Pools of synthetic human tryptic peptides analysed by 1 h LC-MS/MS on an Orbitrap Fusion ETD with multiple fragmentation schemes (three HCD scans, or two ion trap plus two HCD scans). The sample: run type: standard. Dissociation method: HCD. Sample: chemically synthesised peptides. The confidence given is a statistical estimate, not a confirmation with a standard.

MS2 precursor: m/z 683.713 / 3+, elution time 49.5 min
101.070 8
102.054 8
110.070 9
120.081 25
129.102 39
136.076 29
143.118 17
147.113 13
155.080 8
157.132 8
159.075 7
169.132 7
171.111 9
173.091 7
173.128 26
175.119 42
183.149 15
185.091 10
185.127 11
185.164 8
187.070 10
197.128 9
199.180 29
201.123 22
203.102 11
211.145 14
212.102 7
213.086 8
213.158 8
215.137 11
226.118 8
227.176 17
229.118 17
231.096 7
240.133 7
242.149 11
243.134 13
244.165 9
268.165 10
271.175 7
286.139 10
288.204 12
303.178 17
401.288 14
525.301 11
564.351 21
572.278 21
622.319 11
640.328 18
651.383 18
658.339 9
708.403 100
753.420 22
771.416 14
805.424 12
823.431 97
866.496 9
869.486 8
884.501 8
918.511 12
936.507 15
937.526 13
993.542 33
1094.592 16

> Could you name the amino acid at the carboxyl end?
The residue is arginine (R).

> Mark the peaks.
175.119 [y1 +R]; 288.204 [y2 +L]; 401.288 [y3 +L]; 564.351 [y4 +Y]; 651.383 [y5 +S]; 708.403 [y6 +G]; 823.431 [y7 +D]; 936.507 [y8 +L]; 993.542 [y9 +G]; 1094.592 [y10 +T]; 231.096 [b2 +ET]; 658.339 [b6]; 771.416 [b7 +L]; 884.501 [b8 +L]; 271.175 [y2-NH3]; 805.424 [y7-H2O]; 918.511 [y8-H2O]; 213.086 [b2-H2O]; 640.328 [b6-H2O]; 753.420 [b7-H2O]; 866.496 [b8-H2O]; 937.526 [b9-H2O]; 102.054 [a1]; 203.102 [a2]; 143.118 [int(GL-CO)]; 155.080 [int(AT-H2O)]; 157.132 [int(LA-CO)]; 159.075 [int(TG)]; 171.111 [int(GL)]; 173.091 [int(AT)]; 185.127 [int(LA)]; 187.070 [int(GE)]; 199.180 [int(LL-CO)]; 201.123 [int(LD-CO)]; 227.176 [int(LL)]; 229.118 [int(LD)]; 286.139 [int(GLD)]; 136.076 [imm. Y]

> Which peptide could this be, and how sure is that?
1) ETGEKLLLATGLDGSYLLR | confident

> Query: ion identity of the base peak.
You are looking at y6 at m/z 708.403, which corresponds to the last 6 residues (GSYLLR), charge 1+.